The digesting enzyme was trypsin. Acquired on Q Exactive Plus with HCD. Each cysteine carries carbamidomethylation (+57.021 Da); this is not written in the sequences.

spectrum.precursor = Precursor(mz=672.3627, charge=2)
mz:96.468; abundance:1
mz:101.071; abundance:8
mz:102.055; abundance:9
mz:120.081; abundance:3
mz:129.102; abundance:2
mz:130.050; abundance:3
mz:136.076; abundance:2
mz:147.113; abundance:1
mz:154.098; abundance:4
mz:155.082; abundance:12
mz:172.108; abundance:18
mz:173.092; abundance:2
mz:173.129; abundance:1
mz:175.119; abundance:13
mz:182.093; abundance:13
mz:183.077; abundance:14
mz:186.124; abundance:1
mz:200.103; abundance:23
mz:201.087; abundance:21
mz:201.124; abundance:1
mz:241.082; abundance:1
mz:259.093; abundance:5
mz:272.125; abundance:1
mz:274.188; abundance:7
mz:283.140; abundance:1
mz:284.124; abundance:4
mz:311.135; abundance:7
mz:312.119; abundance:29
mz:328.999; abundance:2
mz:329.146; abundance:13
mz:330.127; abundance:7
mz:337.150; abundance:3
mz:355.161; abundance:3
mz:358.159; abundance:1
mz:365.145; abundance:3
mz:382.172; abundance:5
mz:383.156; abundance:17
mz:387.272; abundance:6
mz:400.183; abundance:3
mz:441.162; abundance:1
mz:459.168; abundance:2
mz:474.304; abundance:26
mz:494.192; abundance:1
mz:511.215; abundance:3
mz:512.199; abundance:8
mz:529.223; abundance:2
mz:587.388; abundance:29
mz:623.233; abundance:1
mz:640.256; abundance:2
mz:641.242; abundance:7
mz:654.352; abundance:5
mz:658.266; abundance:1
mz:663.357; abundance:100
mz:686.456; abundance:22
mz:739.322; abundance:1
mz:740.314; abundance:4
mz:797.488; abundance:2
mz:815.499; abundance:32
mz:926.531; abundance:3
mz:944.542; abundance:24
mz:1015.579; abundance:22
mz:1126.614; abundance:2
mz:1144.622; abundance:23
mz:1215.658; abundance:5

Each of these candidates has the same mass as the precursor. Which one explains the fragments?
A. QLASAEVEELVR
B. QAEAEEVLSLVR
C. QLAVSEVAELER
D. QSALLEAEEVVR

Candidate B. Matched b and y ions per candidate: 4 for A, 16 for B, 2 for C and 3 for D.

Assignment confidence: 99%
Peak identities: 101.071: a1, 102.055: imm(E), 172.108: a2, 173.092: AE-CO internal, 173.129: LS-CO internal, 175.119: y1, 182.093: b2-H2O, 183.077: b2-NH3, 200.103: b2, 201.087: AE internal, 201.124: LS internal, 241.082: EE-H2O internal, 259.093: EE internal, 272.125: AEA internal, 274.188: y2, 311.135: b3-H2O, 312.119: b3-NH3, 329.146: b3, 330.127: EAE internal, 358.159: EEV internal, 382.172: b4-H2O, 383.156: b4-NH3, 387.272: y3, 400.183: b4, 474.304: y4, 511.215: b5-H2O, 512.199: b5-NH3, 529.223: b5, 587.388: y5, 640.256: b6-H2O, 641.242: b6-NH3, 658.266: b6, 663.357: precursor-H2O++, 686.456: y6, 739.322: b7-H2O, 740.314: b7-NH3, 797.488: y7-H2O, 815.499: y7, 926.531: y8-H2O, 944.542: y8, 1015.579: y9, 1126.614: y10-H2O, 1144.622: y10, 1215.658: y11